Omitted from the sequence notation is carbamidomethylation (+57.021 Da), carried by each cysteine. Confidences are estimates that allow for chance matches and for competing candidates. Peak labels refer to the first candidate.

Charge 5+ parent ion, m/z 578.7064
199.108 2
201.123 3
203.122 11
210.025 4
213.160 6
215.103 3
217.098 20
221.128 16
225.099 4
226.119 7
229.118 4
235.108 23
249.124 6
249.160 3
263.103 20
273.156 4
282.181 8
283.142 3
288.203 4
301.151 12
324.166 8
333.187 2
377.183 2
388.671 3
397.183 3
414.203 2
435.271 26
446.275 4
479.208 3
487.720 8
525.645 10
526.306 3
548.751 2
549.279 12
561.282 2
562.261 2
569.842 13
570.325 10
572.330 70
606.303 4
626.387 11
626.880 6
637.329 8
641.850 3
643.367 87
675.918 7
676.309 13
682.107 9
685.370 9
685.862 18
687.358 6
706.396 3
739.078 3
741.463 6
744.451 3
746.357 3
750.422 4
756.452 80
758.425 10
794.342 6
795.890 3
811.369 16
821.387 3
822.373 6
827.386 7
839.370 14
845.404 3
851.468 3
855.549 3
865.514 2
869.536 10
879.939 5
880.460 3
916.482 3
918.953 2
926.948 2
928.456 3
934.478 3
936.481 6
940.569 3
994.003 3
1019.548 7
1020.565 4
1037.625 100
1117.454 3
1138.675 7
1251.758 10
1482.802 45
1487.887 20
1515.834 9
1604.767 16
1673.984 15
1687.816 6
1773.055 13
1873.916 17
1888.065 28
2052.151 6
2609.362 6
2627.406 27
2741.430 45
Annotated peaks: 288.203 (y2), 435.271 (y3), 572.330 (y4), 643.367 (y5), 756.452 (y6), 869.536 (y7), 940.569 (y8), 1037.625 (y9), 1138.675 (y10), 569.842 (y10++), 1251.758 (y11), 626.387 (y11++), 675.918 (y12++), 1487.887 (y13), 744.451 (y13++), 525.645 (y14+++), 1673.984 (y15), 1773.055 (y16), 1888.065 (y17), 2627.406 (y23), 263.103 (b2), 562.261 (b5), 676.309 (b6), 839.370 (b7), 1117.454 (b9), 926.948 (b16++), 811.369 (b14-NH3++), 235.108 (a2), 199.108 (TP internal), 213.160 (VI internal), 215.103 (DV internal), 225.099 (SH internal), 282.181 (PAI internal), 324.166 (VSH internal)
Candidate: FDGNKNYYDVVSHVITPAIIAHFIR (confident)
Elemental formula: C135H201N35O36; Calculated mass: 2888.4973 Da; Bond coverage: 20 of 24; Observed mass: 2888.496 Da; Specificity: one end was not made by the enzyme; Order not shown by the fragments: F1-D2, G3-K5, I24-R25

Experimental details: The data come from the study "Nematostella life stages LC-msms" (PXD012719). The biological material was derived from Nematostella vectensis. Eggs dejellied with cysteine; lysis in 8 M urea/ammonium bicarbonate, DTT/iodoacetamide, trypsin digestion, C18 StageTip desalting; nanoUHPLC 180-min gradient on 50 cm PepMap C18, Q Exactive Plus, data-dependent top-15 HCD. Proteolysis was carried out with trypsin. Fragments with a clear isotope pattern were recalculated as singly charged ions.